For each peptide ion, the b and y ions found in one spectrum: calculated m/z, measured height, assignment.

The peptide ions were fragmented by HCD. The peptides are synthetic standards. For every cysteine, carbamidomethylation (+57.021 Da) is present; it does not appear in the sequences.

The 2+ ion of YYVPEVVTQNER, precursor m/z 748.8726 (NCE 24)
327.134 | 85 = b2 / 418.204 | 2 = y3 / 426.202 | 18 = b3 / 536.275 | 87 = y9^2 / 546.263 | 2 = y4 / 585.809 | 24 = y10^2 /
647.311 | 10 = y5 / 652.298 | 1 = b5 / 746.379 | 11 = y6 / 751.366 | 2 = b6 / 845.448 | 9 = y7 / 974.490 | 4 = y8 /
1071.543 | 100 = y9 / 1170.611 | 7 = y10

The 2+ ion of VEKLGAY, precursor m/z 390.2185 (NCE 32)
182.081 | 92 = y1 / 229.118 | 18 = b2 / 253.118 | 34 = y2 / 310.140 | 14 = y3 / 423.224 | 30 = y4 / 470.297 | 6 = b4 /
527.319 | 6 = b5 / 551.319 | 100 = y5 / 598.356 | 8 = b6 / 680.361 | 96 = y6

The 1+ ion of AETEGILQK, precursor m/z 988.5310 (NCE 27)
275.171 | 17 = y2 / 302.135 | 8 = b3 / 388.255 | 100 = y3 / 488.199 | 21 = b5 / 501.340 | 10 = y4 / 558.361 | 58 = y5 /
601.283 | 72 = b6 / 687.404 | 15 = y6 / 714.367 | 57 = b7 / 788.451 | 46 = y7 / 842.425 | 29 = b8

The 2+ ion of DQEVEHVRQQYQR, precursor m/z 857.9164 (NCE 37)
175.119 | 89 = y1 / 244.093 | 66 = b2 / 303.178 | 12 = y2 / 373.135 | 64 = b3 / 466.241 | 14 = y3 / 472.204 | 15 = b4 /
557.797 | 43 = y8^2 / 594.299 | 10 = y4 / 625.300 | 13 = b10^2 / 671.852 | 37 = y10^2 / 722.358 | 30 = y5 / 738.305 | 18 = b6 /
800.403 | 100 = y12^2 / 837.374 | 15 = b7

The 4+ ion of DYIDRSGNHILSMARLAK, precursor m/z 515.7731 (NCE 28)
147.113 | 12 = y1 / 279.098 | 17 = b2 / 380.562 | 6 = y10^3 / 388.726 | 3 = y7^2 / 391.188 | 6 = b10^3 / 392.182 | 1 = b3 /
437.584 | 2 = y12^3 / 445.268 | 22 = y8^2 / 501.810 | 15 = y9^2 / 518.628 | 8 = y14^3 / 529.736 | 23 = b9^2 / 556.970 | 25 = y15^3 /
558.372 | 3 = y5 / 570.340 | 3 = y10^2 / 577.286 | 2 = b15^3 / 586.278 | 8 = b10^2 / 594.665 | 100 = y16^3 / 614.981 | 2 = b16^3 /
638.660 | 13 = b17^3 / 649.019 | 5 = y17^3 / 689.413 | 2 = y6 / 776.445 | 10 = y7 / 777.438 | 4 = y14^2 / 889.529 | 7 = y8 /
921.406 | 5 = b8 / 1058.465 | 3 = b9

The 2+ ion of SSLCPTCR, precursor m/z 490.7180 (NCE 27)
175.071 | 7 = b2 / 175.119 | 2 = y1 / 267.129 | 3 = y4^2 / 288.155 | 7 = b3 / 335.150 | 1 = y2 / 347.144 | 18 = y5^2 /
403.686 | 7 = y6^2 / 436.197 | 2 = y3 / 447.202 | 1 = y7^2 / 448.186 | 5 = b4 / 533.250 | 100 = y4 / 693.281 | 49 = y5 /
806.365 | 12 = y6

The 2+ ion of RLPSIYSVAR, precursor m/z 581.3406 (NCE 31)
175.119 | 76 = y1 / 246.156 | 2 = y2 / 270.192 | 19 = b2 / 345.224 | 2 = y3 / 365.716 | 2 = b6^2 / 409.232 | 7 = b7^2 /
432.257 | 2 = y4 / 446.748 | 20 = y8^2 / 454.277 | 6 = b4 / 503.290 | 2 = y9^2 / 567.361 | 15 = b5 / 595.320 | 9 = y5 /
708.404 | 3 = y6 / 730.425 | 15 = b6 / 795.436 | 7 = y7 / 817.457 | 23 = b7 / 892.489 | 100 = y8 / 916.525 | 27 = b8 /
987.562 | 49 = b9 / 1005.573 | 48 = y9

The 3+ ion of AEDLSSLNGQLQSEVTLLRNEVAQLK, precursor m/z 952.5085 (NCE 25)
147.113 | 1 = y1 / 201.087 | 15 = b2 / 260.197 | 2 = y2 / 316.114 | 67 = b3 / 388.255 | 1 = y3 / 429.198 | 25 = b4 /
459.293 | 3 = y4 / 479.277 | 2 = y8^2 / 516.230 | 21 = b5 / 535.819 | 2 = y9^2 / 558.361 | 2 = y5 / 592.362 | 2 = y10^2 /
603.262 | 9 = b6 / 642.885 | 5 = y11^2 / 692.420 | 2 = y12^2 / 716.346 | 12 = b7 / 756.941 | 3 = y13^2 / 800.457 | 11 = y14^2 /
801.446 | 3 = y7 / 830.389 | 7 = b8 / 864.486 | 18 = y15^2 / 887.411 | 2 = b9 / 921.028 | 23 = y16^2 / 985.057 | 10 = y17^2 /
1013.568 | 67 = y18^2 / 1015.469 | 2 = b10 / 1070.590 | 100 = y19^2 / 1127.132 | 34 = y20^2 / 1170.648 | 56 = y21^2 / 1214.164 | 65 = y22^2 /
1270.706 | 4 = y23^2 / 1328.219 | 8 = y24^2

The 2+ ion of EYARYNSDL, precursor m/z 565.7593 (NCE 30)
132.102 | 100 = y1 / 247.129 | 43 = y2 / 293.113 | 16 = b2 / 334.161 | 6 = y3 / 520.251 | 14 = b4 / 683.315 | 10 = b5 /
767.368 | 18 = y6 / 797.358 | 33 = b6 / 838.405 | 84 = y7 / 884.390 | 35 = b7 / 999.417 | 88 = b8 / 1001.469 | 8 = y8

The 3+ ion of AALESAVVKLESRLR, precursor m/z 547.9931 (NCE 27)
143.081 | 28 = b2 / 175.119 | 2 = y1 / 256.166 | 18 = b3 / 266.172 | 6 = y4^2 / 385.208 | 6 = b4 / 451.283 | 3 = y7^2 /
500.817 | 9 = y8^2 / 550.351 | 14 = y9^2 / 585.870 | 18 = y10^2 / 629.385 | 85 = y11^2 / 693.907 | 100 = y12^2 / 750.449 | 86 = y13^2 /
785.967 | 11 = y14^2

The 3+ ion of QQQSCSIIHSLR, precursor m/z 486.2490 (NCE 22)
175.119 | 2 = y1 / 256.651 | 8 = y4^2 / 257.124 | 10 = b2 / 288.203 | 2 = y2 / 313.193 | 10 = y5^2 / 369.735 | 7 = y6^2 /
375.235 | 8 = y3 / 413.251 | 29 = y7^2 / 493.266 | 35 = y8^2 / 512.294 | 22 = y4 / 536.782 | 100 = y9^2 / 600.811 | 56 = y10^2 /
625.378 | 13 = y5 / 664.841 | 3 = y11^2 / 719.278 | 2 = b6 / 738.462 | 2 = y6 / 825.494 | 3 = y7

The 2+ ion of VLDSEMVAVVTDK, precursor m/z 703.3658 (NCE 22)
147.113 | 1 = y1 / 213.160 | 49 = b2 / 262.140 | 5 = y2 / 328.187 | 18 = b3 / 363.187 | 21 = y3 / 415.219 | 8 = b4 /
462.256 | 25 = y4 / 544.261 | 15 = b5 / 561.324 | 15 = y5 / 597.290 | 2 = y11^2 / 632.361 | 34 = y6 / 653.832 | 9 = y12^2 /
675.302 | 15 = b6 / 731.430 | 25 = y7 / 774.370 | 15 = b7 / 845.407 | 15 = b8 / 862.470 | 39 = y8 / 944.476 | 15 = b9 /
991.513 | 15 = y9 / 1043.544 | 8 = b10 / 1078.545 | 23 = y10 / 1144.592 | 1 = b11 / 1193.572 | 100 = y11 / 1306.656 | 6 = y12

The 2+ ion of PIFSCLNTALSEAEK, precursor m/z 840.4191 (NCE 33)
147.113 | 20 = y1 / 211.144 | 100 = b2 / 276.155 | 10 = y2 / 347.193 | 21 = y3 / 358.213 | 31 = b3 / 445.245 | 11 = b4 /
476.235 | 11 = y4 / 563.267 | 42 = y5 / 605.275 | 7 = b5 / 618.300 | 2 = y11^2 / 676.351 | 28 = y6 / 718.359 | 5 = b6 /
735.351 | 4 = y13^2 / 747.388 | 23 = y7 / 832.402 | 7 = b7 / 848.436 | 21 = y8 / 933.450 | 3 = b8 / 962.479 | 43 = y9 /
1004.487 | 6 = b9 / 1075.563 | 27 = y10 / 1117.571 | 3 = b10 / 1235.594 | 24 = y11 / 1322.626 | 45 = y12 / 1469.694 | 59 = y13 /
1582.778 | 6 = y14